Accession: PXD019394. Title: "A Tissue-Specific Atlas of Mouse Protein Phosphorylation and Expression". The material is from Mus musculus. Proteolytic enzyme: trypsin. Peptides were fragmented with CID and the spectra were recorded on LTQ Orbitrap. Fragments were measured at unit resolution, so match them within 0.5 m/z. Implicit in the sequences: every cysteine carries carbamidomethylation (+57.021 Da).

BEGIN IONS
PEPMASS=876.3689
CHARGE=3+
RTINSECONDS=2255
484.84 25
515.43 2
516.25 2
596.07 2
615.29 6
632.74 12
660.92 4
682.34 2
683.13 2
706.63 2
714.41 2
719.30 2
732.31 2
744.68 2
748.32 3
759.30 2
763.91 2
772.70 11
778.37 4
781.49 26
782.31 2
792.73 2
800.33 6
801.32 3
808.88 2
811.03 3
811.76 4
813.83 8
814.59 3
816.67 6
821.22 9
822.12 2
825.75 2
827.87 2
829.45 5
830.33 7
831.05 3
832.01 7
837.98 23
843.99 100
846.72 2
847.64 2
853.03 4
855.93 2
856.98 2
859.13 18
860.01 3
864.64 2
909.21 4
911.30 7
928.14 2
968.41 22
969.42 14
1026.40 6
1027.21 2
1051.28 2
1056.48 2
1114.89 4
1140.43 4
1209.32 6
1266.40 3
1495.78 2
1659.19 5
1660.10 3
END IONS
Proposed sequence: DDERS[+79.9663]EVDGGS[+79.9663]GPPTPGPTTTLGPK
P(correct): 98%
Modified residues: phosphorylation on S5 and phosphorylation on S11; Chemical formula: C102H165N29O48P2; Calculated monoisotopic mass: 2626.0837 Da; Precursor error: +0.4 ppm; Backbone bonds with an ion: 8 of 24; Measured neutral mass: 2626.085 Da
Peak identities:
| m/z | ion |
|---|---|
| 843.99 | parent-H3PO4+++ |
| 781.49 | b15-H3PO4++ |
| 484.84 | y10++ |
| 837.98 | y24+++ |
| 968.41 | y10 |
| 859.13 | y18++ |
| 969.42 | y10 iso1 |
| 632.74 | y13++ |
| 772.70 | y16++ |
| 821.22 | b15-H2O++ |
| 911.30 | b7 |
| 1026.40 | b8 |
| 1209.32 | b11-H3PO4 |
| 660.92 | y14++ |
| 1114.89 | b22-H3PO4++ |
| 1140.43 | b10 |
| 1266.40 | b12-H3PO4 |
| 682.34 | b13-H3PO4++ |
| 1027.21 | b8 iso1 |
| 928.14 | b8-H3PO4 |